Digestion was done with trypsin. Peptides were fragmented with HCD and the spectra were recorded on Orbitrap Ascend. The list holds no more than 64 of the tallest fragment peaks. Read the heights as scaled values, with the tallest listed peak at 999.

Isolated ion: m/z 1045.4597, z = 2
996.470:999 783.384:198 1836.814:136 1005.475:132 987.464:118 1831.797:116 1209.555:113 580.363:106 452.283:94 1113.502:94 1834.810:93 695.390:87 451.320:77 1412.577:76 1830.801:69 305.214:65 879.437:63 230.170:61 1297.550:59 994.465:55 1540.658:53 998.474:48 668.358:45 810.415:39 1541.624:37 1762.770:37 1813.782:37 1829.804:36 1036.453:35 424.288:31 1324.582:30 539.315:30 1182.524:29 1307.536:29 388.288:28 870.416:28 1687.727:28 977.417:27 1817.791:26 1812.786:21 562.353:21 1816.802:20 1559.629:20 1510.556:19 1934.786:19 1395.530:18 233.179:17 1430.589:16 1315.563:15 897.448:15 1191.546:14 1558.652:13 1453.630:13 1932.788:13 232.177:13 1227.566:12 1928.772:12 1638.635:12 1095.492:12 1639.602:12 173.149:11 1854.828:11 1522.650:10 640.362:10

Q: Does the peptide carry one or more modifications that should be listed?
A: Yes - a TMTpro tag on the N-terminus, phosphorylation on S8 and a TMTpro tag on K12.

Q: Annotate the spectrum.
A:
451.320 y1 +K[TMTpro]
580.363 y2 +E
695.390 y3 +D
810.415 y4 +D
977.417 y5 +S[Phospho]
1307.536 y8 +SQD
1638.635 y11 +SED
452.283 b1 +[TMTpro]-F
539.315 b2 +S
668.358 b3 +E
783.384 b4 +D
870.416 b5 +S
998.474 b6 +Q
1113.502 b7 +D
1395.530 b9 +S[Phospho]D
1510.556 b10 +D
1639.602 b11 +E
562.353 y2-18
879.437 y5-98
994.465 y6-98
1209.555 y8-98
1324.582 y9-98
1453.630 y10-98
1540.658 y11-98
1095.492 b7-18
1182.524 b8-98
1297.550 b9-98
1412.577 b10-98
1541.624 b11-98
424.288 a1
640.362 a3
996.470 prec-98^2
1036.453 prec-18^2
305.214 intact tag

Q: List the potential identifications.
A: [TMTpro]-FSEDSQDS[Phospho]DDEK[TMTpro]
Estimated probability: 0.99